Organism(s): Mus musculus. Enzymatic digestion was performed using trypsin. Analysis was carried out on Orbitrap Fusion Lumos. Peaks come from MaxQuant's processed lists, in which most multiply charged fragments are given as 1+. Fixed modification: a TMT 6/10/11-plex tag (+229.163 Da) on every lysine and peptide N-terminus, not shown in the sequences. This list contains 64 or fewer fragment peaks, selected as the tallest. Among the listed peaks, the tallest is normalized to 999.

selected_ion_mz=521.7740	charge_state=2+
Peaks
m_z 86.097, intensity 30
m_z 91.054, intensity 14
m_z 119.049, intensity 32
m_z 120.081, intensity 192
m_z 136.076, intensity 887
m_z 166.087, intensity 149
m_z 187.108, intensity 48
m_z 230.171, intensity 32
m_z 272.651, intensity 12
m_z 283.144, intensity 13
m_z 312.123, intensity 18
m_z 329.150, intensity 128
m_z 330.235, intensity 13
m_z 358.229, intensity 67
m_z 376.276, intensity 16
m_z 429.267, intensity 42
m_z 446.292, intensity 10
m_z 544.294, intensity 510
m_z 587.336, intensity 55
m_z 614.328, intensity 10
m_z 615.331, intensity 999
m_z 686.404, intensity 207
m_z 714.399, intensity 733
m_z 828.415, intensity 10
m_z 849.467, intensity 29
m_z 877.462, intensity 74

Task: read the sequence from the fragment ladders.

Neutral precursor mass: 1041.533 Da, from m/z 521.7740 at charge 2+.

b series, read from the N-terminus, starting from a proton (1.007):
b1 358.229: +357.222 = Q with the terminal +229.16
b2 429.267: +71.038 = A
b3 544.294: +115.027 = D
b4 615.331: +71.037 = A
b5 714.399: +99.068 = V
b6 877.462: +163.063 = Y
What is left from the last b ion to MH+ less water: 147.07 = F

The matched sequence, QADAVYF, has a theoretical mass of 1041.533 Da.

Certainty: confident
Matched peaks: F immonium = 120.081; Y immonium = 136.076; y1 = 166.087; tag ion = 230.171; y2 = 329.150; a1 = 330.235; b1 = 358.229; b2 = 429.267; b3 = 544.294; a4 = 587.336; b4 = 615.331; a5 = 686.404; b5 = 714.399; a6 = 849.467; b6 = 877.462